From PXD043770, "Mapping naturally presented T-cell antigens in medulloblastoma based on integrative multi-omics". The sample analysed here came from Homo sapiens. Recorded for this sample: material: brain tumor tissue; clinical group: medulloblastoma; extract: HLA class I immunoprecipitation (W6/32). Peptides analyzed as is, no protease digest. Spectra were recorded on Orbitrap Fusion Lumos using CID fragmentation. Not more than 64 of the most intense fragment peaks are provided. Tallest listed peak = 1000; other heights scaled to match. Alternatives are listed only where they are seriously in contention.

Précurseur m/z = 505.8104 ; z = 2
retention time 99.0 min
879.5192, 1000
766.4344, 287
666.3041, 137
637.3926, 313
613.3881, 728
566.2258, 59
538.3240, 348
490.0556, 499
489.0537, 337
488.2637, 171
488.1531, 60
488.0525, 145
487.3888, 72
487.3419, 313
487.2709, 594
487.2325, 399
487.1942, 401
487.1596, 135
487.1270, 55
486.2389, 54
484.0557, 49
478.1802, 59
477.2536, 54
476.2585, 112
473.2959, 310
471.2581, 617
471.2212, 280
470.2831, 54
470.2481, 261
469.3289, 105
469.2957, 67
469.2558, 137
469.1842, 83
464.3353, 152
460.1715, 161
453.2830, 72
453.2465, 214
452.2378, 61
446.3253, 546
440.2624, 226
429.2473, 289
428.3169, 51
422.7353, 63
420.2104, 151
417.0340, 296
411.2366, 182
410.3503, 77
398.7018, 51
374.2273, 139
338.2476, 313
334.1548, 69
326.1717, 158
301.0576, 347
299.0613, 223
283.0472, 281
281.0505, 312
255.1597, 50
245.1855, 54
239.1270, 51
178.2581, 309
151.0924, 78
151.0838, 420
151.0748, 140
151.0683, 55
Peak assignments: 245.1855 y2 +IL | 374.2273 y3 +E | 473.2959 y4 +V | 326.1717 b3 +LPD | 538.3240 b5 +LV | 637.3926 b6 +V | 766.4344 b7 +E | 879.5192 b8 +I
Candidate peptides:
- LPDLVVEIL (99%)
PTMs: none
Error: +0.3 ppm
Explained intensity: 19%
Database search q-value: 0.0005
Protein: Sorting nexin-19 (SNX19, Q92543)
Taxon: Homo sapiens
Measured neutral mass: 1009.606 Da
Residues the ladder does not order: L1-D3, L4-V5